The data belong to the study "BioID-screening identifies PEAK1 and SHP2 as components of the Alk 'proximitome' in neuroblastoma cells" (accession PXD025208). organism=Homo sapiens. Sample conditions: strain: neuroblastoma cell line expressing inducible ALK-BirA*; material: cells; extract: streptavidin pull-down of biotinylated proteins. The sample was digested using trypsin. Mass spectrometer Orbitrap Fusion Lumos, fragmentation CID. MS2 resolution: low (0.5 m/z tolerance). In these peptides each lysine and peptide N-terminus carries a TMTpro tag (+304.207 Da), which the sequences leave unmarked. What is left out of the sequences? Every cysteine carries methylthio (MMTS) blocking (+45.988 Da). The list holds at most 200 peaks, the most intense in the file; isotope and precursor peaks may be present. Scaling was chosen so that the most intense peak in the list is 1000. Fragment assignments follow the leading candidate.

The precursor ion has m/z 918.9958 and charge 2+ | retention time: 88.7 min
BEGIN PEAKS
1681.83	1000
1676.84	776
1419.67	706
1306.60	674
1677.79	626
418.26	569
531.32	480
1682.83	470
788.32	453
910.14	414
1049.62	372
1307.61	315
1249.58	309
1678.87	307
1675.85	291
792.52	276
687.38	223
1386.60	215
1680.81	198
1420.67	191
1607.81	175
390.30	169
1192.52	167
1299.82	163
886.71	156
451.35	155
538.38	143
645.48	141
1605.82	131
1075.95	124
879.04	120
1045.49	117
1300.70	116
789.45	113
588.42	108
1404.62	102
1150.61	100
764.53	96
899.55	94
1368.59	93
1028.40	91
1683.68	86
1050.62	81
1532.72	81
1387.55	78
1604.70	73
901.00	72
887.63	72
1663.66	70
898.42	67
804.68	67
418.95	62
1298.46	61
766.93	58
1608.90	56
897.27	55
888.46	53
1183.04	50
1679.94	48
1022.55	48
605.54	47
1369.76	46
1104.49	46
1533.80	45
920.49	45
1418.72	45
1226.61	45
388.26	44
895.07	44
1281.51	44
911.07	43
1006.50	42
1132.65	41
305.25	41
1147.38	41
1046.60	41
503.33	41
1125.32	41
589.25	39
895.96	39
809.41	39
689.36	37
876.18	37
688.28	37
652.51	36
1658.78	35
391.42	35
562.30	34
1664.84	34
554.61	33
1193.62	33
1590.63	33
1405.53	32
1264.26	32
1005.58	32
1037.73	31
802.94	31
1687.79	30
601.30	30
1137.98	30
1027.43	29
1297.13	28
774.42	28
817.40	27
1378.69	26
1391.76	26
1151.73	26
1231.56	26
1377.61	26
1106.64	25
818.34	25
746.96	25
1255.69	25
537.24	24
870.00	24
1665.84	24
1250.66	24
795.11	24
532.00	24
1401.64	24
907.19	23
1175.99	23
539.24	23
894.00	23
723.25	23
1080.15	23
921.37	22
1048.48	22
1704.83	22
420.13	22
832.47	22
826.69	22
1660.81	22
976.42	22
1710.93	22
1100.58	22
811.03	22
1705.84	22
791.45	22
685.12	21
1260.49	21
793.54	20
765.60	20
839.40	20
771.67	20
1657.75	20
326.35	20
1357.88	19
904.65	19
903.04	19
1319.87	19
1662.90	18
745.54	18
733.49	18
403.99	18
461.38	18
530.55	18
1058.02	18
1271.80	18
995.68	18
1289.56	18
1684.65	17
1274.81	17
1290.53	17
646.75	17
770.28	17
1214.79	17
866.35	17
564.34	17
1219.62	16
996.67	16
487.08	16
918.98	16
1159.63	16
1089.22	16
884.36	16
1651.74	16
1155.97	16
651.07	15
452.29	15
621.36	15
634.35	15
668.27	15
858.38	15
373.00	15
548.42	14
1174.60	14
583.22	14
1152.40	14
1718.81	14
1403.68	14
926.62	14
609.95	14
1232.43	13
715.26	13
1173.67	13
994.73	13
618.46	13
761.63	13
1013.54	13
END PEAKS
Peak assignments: 451.35 -> y1; 538.38 -> y2; 687.38 -> y3; 788.32 -> y4; 1045.49 -> y6; 1192.52 -> y7; 1249.58 -> y8; 1306.60 -> y9; 1419.67 -> y10; 418.26 -> b1; 531.32 -> b2; 588.42 -> b3; 645.48 -> b4; 792.52 -> b5; 1049.62 -> b7; 1150.61 -> b8; 1386.60 -> b10; 1027.43 -> y6-H2O; 1028.40 -> y6-NH3; 1231.56 -> y8-H2O; 1401.64 -> y10-H2O; 774.42 -> b5-H2O; 1132.65 -> b8-H2O; 1368.59 -> b10-H2O; 390.30 -> a1; 503.33 -> a2; 764.53 -> a5; 910.14 -> p-H2O++; 452.29 -> y1 isotope; 539.24 -> y2 isotope; 589.25 -> b3 isotope; 688.28 -> y3 isotope; 789.45 -> y4 isotope; 793.54 -> b5 isotope; 1046.60 -> y6 isotope; 1050.62 -> b7 isotope; 1151.73 -> b8 isotope; 1193.62 -> y7 isotope; 1232.43 -> y8-H2O isotope; 1250.66 -> y8 isotope; 1307.61 -> y9 isotope; 1369.76 -> b10-H2O isotope; 1387.55 -> b10 isotope; 1420.67 -> y10 isotope
Best match: LLGGFQETCSK [near certain]
Modified residues: only the fixed ones
Chemical formula: C68[13C]14H135N15[15N]4O23S2
Precursor error: -0.0 ppm
Protein match: Guanine nucleotide-binding protein-like 3 (GNL3, Q9BVP2)
Residues: 243-253
Order not fixed by the main ion series: Q6-E7